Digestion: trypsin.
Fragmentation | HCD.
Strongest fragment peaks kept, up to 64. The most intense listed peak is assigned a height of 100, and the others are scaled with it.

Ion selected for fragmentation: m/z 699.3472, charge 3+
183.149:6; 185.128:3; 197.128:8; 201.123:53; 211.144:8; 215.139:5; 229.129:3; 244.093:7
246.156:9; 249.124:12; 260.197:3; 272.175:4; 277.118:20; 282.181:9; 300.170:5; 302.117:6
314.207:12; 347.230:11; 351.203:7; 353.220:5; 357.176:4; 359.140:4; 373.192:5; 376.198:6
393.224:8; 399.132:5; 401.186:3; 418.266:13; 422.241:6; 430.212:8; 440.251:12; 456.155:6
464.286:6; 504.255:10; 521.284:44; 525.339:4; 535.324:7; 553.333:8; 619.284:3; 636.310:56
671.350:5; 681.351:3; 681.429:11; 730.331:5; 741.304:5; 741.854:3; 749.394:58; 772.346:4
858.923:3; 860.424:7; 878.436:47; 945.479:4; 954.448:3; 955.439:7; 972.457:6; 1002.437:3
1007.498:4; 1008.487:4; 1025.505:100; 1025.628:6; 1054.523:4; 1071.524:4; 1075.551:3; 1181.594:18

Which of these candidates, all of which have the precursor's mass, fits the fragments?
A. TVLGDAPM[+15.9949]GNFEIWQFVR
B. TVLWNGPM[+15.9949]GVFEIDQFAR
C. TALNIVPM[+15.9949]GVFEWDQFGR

Selected: B, TVLWNGPM[+15.9949]GVFEIDQFAR.

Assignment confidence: high
Interpreted peaks: b2 at 201.12, y2-NH3 at 229.13, DQ internal at 244.09, y2 at 246.16, FE-CO internal at 249.12, LW-CO internal at 272.18, FE internal at 277.12, LW internal at 300.17, GPM[+15.9949] internal at 302.12, b3 at 314.21, IDQ internal at 357.18, GPM[+15.9949]G internal at 359.14, y3-NH3 at 376.20, y3 at 393.22, PM[+15.9949]GV internal at 401.19, y4-NH3 at 504.26, y4 at 521.28, y5-NH3 at 619.28, y5 at 636.31, b6 at 671.35, y13^2 at 741.85, y6 at 749.39, y7-H2O at 860.42, y7 at 878.44, b9-H2O at 954.45, b9-NH3 at 955.44, b9 at 972.46, y8-H2O at 1007.50, y8-NH3 at 1008.49, y8 at 1025.51, b10 at 1071.52, y10 at 1181.59